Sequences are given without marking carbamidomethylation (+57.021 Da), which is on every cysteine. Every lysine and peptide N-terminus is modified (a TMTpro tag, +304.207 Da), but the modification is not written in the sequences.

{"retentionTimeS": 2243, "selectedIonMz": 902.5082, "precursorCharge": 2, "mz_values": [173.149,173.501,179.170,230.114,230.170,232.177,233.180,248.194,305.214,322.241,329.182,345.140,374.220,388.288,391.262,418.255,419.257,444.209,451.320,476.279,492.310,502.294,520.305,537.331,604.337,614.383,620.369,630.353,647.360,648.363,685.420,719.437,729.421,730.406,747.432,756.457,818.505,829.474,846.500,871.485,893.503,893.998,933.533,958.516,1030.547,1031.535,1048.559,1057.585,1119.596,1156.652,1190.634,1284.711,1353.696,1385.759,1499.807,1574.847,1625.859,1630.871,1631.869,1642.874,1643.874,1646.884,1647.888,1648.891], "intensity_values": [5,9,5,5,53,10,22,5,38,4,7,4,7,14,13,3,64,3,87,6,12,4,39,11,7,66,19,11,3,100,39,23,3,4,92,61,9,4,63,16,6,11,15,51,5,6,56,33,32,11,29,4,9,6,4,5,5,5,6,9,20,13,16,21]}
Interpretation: NTQVVSDAAYK
Probability correct: 99%
Other contenders: -
Molecular formula: C67[13C]14H132N16[15N]4O25
Monoisotopic mass: 1803.0024 Da
Intensity explained: 80%
Source protein: Nebulette (Nebl, D4A164)
Position in protein: 811-821
Species: Rattus norvegicus
Peaks accounted for: {"b3": 648.363, "b4": 747.432, "y1": 451.320, "y2": 614.383, "b1": 419.257, "b5": 846.500, "y4": 756.457, "b7": 1048.559, "y6": 958.516, "y3": 685.420, "b2": 520.305, "tag ion": 305.214, "y7": 1057.585, "b8": 1119.596, "b9": 1190.634, "a4": 719.437, "a3": 620.369, "y5": 871.485, "b6": 933.533, "a1": 391.262, "a2": 492.310, "y8": 1156.652, "parent-NH3 2+": 893.998, "b3-H2O": 630.353, "b10": 1353.696, "a5": 818.505, "int. TQV": 329.182, "parent-H2O 2+": 893.503, "b7-NH3": 1031.535, "y10": 1385.759, "int. TQ": 230.114, "b7-H2O": 1030.547, "int. SDAA": 345.140, "b5-NH3": 829.474, "y9": 1284.711, "b4-NH3": 730.406, "b2-H2O": 502.294, "b4-H2O": 729.421}

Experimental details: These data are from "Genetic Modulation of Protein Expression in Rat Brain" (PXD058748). The sample comes from Rattus norvegicus. Sample conditions: material: whole brain. The digest was prepared with trypsin. Fragmentation by HCD; spectra measured on Orbitrap Fusion.